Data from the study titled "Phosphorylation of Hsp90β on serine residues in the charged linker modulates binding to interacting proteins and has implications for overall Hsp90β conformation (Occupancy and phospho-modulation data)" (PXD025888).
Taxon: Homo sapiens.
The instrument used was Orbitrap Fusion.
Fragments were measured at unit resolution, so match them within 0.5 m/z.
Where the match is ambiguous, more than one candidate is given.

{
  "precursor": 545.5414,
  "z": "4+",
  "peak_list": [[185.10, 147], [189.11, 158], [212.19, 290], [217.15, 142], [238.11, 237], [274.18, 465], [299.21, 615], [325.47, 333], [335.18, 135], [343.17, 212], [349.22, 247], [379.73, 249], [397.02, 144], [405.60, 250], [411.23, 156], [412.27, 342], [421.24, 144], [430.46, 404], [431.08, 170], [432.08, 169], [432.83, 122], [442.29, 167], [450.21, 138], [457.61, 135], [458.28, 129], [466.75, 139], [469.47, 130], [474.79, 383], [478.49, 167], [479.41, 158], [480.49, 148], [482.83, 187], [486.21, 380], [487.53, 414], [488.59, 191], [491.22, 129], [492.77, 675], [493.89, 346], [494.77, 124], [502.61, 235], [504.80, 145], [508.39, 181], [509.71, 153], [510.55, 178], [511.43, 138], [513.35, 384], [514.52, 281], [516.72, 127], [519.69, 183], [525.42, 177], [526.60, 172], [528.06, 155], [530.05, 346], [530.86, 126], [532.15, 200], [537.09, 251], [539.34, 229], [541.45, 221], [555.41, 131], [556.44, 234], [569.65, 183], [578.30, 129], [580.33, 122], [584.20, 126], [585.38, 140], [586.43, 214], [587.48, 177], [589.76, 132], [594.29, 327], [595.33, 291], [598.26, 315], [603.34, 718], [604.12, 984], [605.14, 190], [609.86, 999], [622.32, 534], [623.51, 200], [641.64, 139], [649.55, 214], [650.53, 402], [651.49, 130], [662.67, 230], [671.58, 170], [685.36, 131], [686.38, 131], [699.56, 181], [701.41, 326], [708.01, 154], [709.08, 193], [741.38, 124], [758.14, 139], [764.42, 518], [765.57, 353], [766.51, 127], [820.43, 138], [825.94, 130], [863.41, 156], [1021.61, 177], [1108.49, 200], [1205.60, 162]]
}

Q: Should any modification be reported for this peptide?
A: Yes, specifically a heavy SILAC label on K3, a heavy SILAC label on K8 and a heavy SILAC label on K20.

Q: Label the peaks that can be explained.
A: 212.19 = y2 +GK(+8.01), 299.21 = y3 +S, 412.27 = y4 +I, 513.35 = y5 +T, 650.53 = y6 +H, 764.42 = y7 +N, 863.41 = y8 +V, 1021.61 = y10 +SA, 1205.60 = y12 +PS, 603.34 = y12++, 671.58 = y13++ +K(+8.01), 609.86 = y17+++, 217.15 = b2 +DT, 450.21 = b4 +K(+8.01)P, 701.41 = b6 +NH, 335.18 = b3-H2O, 820.43 = b7-H2O, 189.11 = a2, 651.49 = y6 isotope

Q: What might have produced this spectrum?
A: DTK(+8.01)PNHHK(+8.01)PSSAVNHTISGK(+8.01)
Match confidence: 0.99
Alternative assignments: none close

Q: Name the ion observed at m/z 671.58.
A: m/z 671.58 corresponds to y13++, i.e. the last 13 residues (KPSSAVNHTISGK), charge 2+.

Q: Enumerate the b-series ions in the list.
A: b2, b4 and b6.